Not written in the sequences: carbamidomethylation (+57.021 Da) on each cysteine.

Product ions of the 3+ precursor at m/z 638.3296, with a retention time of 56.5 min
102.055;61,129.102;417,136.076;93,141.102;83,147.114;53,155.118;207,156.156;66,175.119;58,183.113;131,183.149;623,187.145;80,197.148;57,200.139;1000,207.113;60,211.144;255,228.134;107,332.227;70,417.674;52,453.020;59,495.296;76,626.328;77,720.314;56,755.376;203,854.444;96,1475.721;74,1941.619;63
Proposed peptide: NLPIYSEEIVEMYKGK [almost certain, 99%]
Mods: none | Formula: C87H137N19O27S | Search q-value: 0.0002 | Protein: Myosin-9 (MYH9, P35579) | Location: 126-141 | Precursor neutral mass: 1911.967 Da | Order taken from the database: N1-L2, P3-I4, Y5-I9, K14-G15
Identified fragments: 102.055 is imm. E, 129.102 is y1-H2O, 136.076 is imm. Y, 147.114 is y1, 183.149 is internal LP-CO, 200.139 is a2, 211.144 is internal LP, 228.134 is b2, 332.227 is y3, 495.296 is y4, 626.328 is y5, 755.376 is y6, 854.444 is y7, 1475.721 is y12

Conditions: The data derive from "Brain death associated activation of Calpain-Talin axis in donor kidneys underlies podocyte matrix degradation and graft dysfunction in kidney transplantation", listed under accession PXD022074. The biological source of the sample is Homo sapiens. Recorded for this sample: run type: fraction series; material: kidney cortex biopsy, pooled; fraction: gel slice 05. The proteins had been digested by trypsin. Tandem mass spectra were obtained on Q Exactive HF.